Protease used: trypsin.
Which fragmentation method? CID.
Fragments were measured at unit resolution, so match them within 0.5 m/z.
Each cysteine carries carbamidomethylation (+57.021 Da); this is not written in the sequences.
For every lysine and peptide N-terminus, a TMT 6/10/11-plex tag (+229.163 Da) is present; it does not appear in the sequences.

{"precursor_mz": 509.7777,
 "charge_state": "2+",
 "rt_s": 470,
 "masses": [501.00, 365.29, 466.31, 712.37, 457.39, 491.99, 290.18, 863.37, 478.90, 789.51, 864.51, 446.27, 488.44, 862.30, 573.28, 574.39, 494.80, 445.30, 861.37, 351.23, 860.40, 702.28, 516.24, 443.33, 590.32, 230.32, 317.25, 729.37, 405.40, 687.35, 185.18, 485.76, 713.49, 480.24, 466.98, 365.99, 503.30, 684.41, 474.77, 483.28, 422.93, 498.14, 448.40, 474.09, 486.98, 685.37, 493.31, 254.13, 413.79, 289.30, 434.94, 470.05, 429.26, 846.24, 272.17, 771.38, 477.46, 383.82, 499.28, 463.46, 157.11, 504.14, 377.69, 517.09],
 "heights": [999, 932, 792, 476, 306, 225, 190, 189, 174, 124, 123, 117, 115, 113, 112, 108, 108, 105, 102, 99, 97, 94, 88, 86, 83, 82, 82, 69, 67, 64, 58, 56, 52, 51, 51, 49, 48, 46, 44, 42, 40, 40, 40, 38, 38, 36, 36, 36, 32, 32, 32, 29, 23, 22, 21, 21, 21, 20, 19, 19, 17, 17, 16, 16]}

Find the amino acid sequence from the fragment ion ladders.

A precursor at m/z 509.7777 with charge 2+ means a neutral mass of 1017.541 Da.

Here is the y series, read from the C-terminus and starting from water plus a proton (19.018):
y 290.18: +271.16 = possibly D + R (order not shown)
y 446.27: +156.09 = R
y 503.30: +57.03 = G
y 702.28: +198.98 = possibly A + Q (order not shown)
From the last y ion to the intact peptide (MH+): 316.27 = S with the terminal +229.16

b ions read from the N-terminal end; the starting point is a proton (1.007):
b1 317.25: +316.24 = S with the terminal +229.16
b2 445.30: +128.05 = Q
b3 516.24: +70.94 = A
b4 573.28: +57.04 = G
b5 729.37: +156.09 = R
Delta mass, final b ion to full peptide (MH+ minus water): 271.17 = possibly D + R (order not shown)

Putting the steps together: SQAGR[271.16]. This is not a full sequence.

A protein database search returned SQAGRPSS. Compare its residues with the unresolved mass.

271.16 = PSS (calculated 271.117)
The whole peptide comes to 1017.541 Da, against 1017.541 measured.

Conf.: near certain
Fragment assignments:
* 290.18 = y3
* 446.27 = y4
* 503.30 = y5
* 702.28 = y7
* 317.25 = b1
* 445.30 = b2
* 516.24 = b3
* 573.28 = b4
* 729.37 = b5
* 365.29 = b5(2+)
* 457.39 = b7(2+)
* 272.17 = y3-18
* 429.26 = y4-17
* 684.41 = y7-18
* 712.37 = b5-17
* 289.30 = a1
* 488.44 = a3
* 501.00 = precursor-18(2+)
* 504.14 = y5 13C
* 517.09 = b3 13C
* 713.49 = b5-17 13C